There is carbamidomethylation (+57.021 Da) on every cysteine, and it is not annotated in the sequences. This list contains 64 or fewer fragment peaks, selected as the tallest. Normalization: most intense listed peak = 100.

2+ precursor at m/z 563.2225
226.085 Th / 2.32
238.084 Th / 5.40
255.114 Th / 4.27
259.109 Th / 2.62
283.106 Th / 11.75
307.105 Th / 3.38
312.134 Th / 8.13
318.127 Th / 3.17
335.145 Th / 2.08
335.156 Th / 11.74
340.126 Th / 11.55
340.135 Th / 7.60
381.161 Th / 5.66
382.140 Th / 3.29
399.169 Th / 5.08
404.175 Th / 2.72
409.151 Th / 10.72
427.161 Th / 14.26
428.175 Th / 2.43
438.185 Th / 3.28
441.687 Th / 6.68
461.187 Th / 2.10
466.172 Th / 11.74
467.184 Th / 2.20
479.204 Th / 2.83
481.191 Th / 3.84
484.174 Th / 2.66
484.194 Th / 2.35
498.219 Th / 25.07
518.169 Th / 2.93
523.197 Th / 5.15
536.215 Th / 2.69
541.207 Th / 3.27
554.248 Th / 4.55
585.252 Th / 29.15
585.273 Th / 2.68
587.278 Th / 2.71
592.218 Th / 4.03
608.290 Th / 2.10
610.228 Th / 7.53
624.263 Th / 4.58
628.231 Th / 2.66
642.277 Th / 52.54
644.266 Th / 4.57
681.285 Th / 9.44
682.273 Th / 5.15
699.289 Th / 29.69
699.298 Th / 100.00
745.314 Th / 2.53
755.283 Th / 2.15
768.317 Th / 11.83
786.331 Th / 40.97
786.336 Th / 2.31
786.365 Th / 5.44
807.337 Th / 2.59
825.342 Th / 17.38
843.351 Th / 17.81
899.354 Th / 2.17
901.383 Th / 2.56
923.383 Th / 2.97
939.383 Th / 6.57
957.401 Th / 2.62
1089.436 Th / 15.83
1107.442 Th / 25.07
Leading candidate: (pyro)-QGGGGSGGSYCR [high, 99%]
Modifications: cyclisation to pyroglutamate on the N-terminus; Monoisotopic mass: 1124.4305 Da; Error: -0.1 ppm; Share of listed intensity explained: 61%; Bonds covered: 9 of 11
Ions assigned: 335.145 (y2) | 498.219 (y3) | 585.252 (y4) | 642.277 (y5) | 699.289 (y6) | 786.331 (y7) | 843.351 (y8) | 957.401 (y10) | 479.204 (y10++) | 226.085 (b3) | 283.106 (b4) | 340.126 (b5) | 427.161 (b6) | 484.174 (b7) | 541.207 (b8) | 628.231 (b9) | 318.127 (y2-NH3) | 481.191 (y3-NH3) | 624.263 (y5-H2O) | 681.285 (y6-H2O) | 682.273 (y6-NH3) | 768.317 (y7-H2O) | 825.342 (y8-H2O) | 441.687 (y9-H2O++) | 939.383 (y10-H2O) | 409.151 (b6-H2O) | 466.172 (b7-H2O) | 523.197 (b8-H2O) | 610.228 (b9-H2O) | 255.114 (a4) | 312.134 (a5) | 399.169 (a6) | 259.109 (internal GGGS)

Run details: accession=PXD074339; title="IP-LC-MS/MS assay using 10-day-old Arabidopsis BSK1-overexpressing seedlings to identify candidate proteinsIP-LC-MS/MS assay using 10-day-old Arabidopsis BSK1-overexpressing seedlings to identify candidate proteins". Organism of origin: Arabidopsis thaliana. The study seeks proteins that interact with the kinase BSK1 in Arabidopsis. Sample details: material: seedlings; time: 10 days; extract: anti-GFP immunoprecipitation. Protease used: trypsin. The mass spectrometer used was timsTOF Pro, with CID as the fragmentation method.